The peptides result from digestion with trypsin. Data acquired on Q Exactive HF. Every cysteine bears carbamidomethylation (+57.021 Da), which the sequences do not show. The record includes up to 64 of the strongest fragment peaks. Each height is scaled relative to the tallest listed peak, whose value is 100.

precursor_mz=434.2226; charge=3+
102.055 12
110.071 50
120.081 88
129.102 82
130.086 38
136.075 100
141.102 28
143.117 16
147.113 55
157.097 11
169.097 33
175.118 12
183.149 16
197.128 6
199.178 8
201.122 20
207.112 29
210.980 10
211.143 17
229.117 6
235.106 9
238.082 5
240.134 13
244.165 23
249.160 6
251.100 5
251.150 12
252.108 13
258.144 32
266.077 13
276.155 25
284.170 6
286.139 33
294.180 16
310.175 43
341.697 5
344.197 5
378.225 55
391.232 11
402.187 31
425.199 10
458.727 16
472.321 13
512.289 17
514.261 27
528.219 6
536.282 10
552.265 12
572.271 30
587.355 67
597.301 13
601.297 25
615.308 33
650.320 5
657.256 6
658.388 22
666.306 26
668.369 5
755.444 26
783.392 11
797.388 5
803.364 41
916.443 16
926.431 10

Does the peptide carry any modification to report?
Yes - deamidation on Q10.

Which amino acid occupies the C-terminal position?
That is lysine (K).

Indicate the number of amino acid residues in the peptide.
Length: 11 residues.

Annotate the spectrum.
y1 = 147.113, y2 = 276.155, y4 = 552.265, y5 = 666.306, y6 = 803.364, y6²⁺ = 402.187, y7 = 916.443, y7²⁺ = 458.727, y10²⁺ = 601.297, b2 = 157.097, y1-NH3 = 130.086, y2-H2O = 258.144, a2 = 129.102, int. GDI = 286.139, int. HNFE = 528.219, immonium E = 102.055, immonium H = 110.071, immonium F = 120.081

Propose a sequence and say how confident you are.
VGDILHNFEQ[+0.9840]K
Confidence: near certain

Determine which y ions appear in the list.
y1, y2, y4, y5, y6, y7 and y10.

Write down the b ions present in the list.
b2.

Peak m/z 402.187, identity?
The m/z 402.187 peak is y6²⁺, meaning the last 6 residues (HNFEQK), charge 2+.